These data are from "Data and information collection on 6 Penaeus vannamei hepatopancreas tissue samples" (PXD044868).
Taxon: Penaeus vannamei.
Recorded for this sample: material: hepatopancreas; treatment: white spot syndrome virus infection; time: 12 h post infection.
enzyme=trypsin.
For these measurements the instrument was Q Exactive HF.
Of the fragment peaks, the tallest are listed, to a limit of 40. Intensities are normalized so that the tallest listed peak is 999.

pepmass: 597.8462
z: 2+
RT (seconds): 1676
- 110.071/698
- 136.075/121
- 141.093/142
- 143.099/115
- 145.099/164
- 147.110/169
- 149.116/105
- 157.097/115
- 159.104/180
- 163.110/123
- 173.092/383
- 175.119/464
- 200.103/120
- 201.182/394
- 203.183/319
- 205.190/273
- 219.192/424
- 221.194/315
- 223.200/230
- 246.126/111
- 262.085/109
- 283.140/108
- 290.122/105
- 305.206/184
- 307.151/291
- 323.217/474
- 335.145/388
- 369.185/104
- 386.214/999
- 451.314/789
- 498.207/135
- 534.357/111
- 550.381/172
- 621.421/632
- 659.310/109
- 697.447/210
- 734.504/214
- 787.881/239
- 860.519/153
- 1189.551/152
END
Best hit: AGATC[Carbamidomethyl]IGIK[iTRAQ8plex]
ID confidence: 0.99
Molecular formula: C44[13C]7H91N14[15N]O15S
Calculated monoisotopic mass: 1193.6745 Da
Share of listed intensity explained: 17%
Cleavages seen: 4 of 8
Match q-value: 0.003
Precursor neutral mass: 1193.678 Da
Fragment matches:
y1 451.31
y3 621.42
y4 734.50
b3 200.10
b4-18 283.14